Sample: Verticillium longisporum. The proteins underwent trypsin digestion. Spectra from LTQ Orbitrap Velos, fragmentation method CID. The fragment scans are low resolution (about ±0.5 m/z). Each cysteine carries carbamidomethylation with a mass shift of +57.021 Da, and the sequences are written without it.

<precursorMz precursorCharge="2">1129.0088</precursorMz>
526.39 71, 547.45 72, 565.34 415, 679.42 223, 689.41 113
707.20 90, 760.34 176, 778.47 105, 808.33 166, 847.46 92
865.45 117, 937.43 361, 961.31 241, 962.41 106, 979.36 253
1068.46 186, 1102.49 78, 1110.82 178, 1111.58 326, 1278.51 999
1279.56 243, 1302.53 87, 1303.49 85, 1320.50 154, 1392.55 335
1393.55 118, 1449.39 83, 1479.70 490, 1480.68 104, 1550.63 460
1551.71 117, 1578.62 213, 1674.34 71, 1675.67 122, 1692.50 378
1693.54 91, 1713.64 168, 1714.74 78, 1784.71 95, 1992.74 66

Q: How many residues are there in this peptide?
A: It has 21 residues.

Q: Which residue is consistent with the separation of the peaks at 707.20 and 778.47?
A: A residue mass of 71.04, that of alanine (A), matches the observed gap of 71.27.

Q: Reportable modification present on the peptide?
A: No, nothing to report.

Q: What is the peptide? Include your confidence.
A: GGQTEAYASNPLMEENPGYTK 99%

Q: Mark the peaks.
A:
565.34: y5+
679.42: y6+
707.20: b7+
760.34: b8-H2O+
778.47: b8+
808.33: y7+
847.46: b9-H2O+
865.45: b9+
937.43: y8+
961.31: b10-H2O+
962.41: b10-H2O+ isotope
979.36: b10+
1068.46: y9+
1278.51: y11+
1279.56: y11+ isotope
1302.53: b13-H2O+
1320.50: b13+
1392.55: y12+
1393.55: y12+ isotope
1479.70: y13+
1480.68: y13+ isotope
1550.63: y14+
1551.71: y14+ isotope
1578.62: b15+
1675.67: b16-NH3+
1692.50: b16+
1693.54: b16+ isotope
1713.64: y15+
1714.74: y15+ isotope
1784.71: y16+
1992.74: b19-NH3+

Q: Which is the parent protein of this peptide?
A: Uncharacterized protein (HYQ45_014569, A0A8I2ZA74), residues 573 to 593; the same sequence is also encoded elsewhere (other genes: 4).

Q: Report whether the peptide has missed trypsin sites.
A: No missed cleavages.

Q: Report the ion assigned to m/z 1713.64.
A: What appears at m/z 1713.64 is y15+, namely the last 15 residues (YASNPLMEENPGYTK), charge 1+.

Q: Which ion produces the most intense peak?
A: The peak at m/z 1278.51 is y11+: the last 11 residues (PLMEENPGYTK), charge 1+.